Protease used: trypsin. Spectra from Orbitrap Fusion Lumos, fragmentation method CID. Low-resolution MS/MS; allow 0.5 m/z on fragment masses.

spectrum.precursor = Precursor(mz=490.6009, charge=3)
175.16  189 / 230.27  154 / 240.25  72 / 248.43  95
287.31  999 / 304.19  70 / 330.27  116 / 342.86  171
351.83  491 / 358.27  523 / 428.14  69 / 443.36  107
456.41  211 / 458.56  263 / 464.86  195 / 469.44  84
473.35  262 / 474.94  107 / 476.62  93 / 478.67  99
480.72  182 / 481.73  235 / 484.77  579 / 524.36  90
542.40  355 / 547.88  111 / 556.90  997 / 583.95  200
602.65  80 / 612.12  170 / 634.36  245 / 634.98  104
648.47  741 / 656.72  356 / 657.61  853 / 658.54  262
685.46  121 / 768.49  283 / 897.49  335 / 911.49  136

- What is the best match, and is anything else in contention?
  (+229.16)-QPSPEEIRER
ID confidence: 99%

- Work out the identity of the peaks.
  y(1) 175.16, y(4)(2+) 287.31, y(2) 304.19, a(1) 330.27, y(5)-H2O(2+) 342.86, y(5)(2+) 351.83, b(1) 358.27, y(3)-NH3 443.36, y(7)(2+) 464.86, prec-H2O(3+) 484.77, b(3)-H2O 524.36, b(3) 542.40, y(9)-H2O(2+) 547.88, y(9)(2+) 556.90, b(8)(2+) 583.95, b(9)(2+) 648.47, b(5) 768.49, b(6) 897.49, y(7)-NH3 911.49

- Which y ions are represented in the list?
  y1, y2, y4, y5, y7 and y9.

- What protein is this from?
  Protein PRRC2C (PRRC2C, Q9Y520), residues 498 to 507.